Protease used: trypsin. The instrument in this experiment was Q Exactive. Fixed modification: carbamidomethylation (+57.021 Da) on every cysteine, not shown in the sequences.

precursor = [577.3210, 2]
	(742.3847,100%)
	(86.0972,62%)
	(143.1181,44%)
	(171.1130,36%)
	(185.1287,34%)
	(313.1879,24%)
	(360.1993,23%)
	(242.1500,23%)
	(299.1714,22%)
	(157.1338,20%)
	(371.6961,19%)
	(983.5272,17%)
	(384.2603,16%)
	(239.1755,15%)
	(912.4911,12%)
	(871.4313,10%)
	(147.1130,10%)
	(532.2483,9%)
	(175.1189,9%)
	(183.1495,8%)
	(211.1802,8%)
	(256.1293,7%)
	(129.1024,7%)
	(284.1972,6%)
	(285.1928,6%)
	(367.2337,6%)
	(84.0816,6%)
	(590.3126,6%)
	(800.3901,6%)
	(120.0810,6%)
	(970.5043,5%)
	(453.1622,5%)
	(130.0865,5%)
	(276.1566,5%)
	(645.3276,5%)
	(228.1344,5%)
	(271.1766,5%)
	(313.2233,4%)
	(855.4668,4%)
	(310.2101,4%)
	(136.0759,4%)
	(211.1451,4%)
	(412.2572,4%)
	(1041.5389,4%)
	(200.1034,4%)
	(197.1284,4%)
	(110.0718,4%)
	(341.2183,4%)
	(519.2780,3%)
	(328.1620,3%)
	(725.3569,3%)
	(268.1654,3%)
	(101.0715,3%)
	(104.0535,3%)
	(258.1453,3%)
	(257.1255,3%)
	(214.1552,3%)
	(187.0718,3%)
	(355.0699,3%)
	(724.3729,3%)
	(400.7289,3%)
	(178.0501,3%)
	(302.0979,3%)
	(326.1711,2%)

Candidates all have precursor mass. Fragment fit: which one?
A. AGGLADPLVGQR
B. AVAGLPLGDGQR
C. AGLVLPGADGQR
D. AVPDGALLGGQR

B

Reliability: confident
Fragment ions: 742.3847 [y7], 86.0972 [immonium L/I], 143.1181 [a2], 171.1130 [b2], 360.1993 [y3], 242.1500 [b3], 299.1714 [b4], 371.6961 [y7(2+)], 983.5272 [y10], 384.2603 [a5], 912.4911 [y9], 532.2483 [y5], 175.1189 [y1], 183.1495 [int. LP-28], 645.3276 [y6], 228.1344 [int. VAG], 271.1766 [a4], 855.4668 [y8], 211.1451 [int. LP], 412.2572 [b5], 341.2183 [int. VAGL], 725.3569 [y7-17], 268.1654 [int. GLP], 101.0715 [immonium Q], 214.1552 [a3], 724.3729 [y7-18]